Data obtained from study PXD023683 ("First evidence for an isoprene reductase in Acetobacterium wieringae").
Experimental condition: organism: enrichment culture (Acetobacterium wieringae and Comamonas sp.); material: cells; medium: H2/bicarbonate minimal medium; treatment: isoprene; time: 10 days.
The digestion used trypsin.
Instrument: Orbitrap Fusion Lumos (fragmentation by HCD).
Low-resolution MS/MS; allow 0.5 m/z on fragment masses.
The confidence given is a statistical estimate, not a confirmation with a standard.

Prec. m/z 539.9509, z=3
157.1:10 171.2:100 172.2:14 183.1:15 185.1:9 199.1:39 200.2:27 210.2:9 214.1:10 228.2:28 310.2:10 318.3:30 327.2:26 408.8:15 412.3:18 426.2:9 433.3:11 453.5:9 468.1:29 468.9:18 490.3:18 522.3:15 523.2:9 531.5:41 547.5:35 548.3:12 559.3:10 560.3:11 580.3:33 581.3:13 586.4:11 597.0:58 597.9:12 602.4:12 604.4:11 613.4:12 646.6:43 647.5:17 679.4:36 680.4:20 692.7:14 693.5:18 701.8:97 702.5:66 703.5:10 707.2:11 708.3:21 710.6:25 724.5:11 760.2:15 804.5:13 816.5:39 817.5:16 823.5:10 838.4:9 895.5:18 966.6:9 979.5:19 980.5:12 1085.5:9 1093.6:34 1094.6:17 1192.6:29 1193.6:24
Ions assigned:
y3 318.3
y4 433.3
y5 580.3
y6 679.4
y7 816.5
y7^2 408.8
y8 979.5
y8^2 490.3
y9 1093.6
y9^2 547.5
y10 1192.6
y10^2 597.0
y11^2 646.6
y12^2 710.6
y13^2 760.2
b2 199.1
b3 327.2
b3-NH3 310.2
a2 171.2
y5 13C 581.3
y6 13C 680.4
y7 13C 817.5
y8 13C 980.5
y9 13C 1094.6
y10 13C 1193.6
Best candidate: VVQVVNYHVFDGNK
P(correct): 99%
Molecular formula: C74H112N20O21
Theoretical neutral mass: 1616.8311 Da
Mass error: -0.1 ppm
Measured neutral mass: 1616.831 Da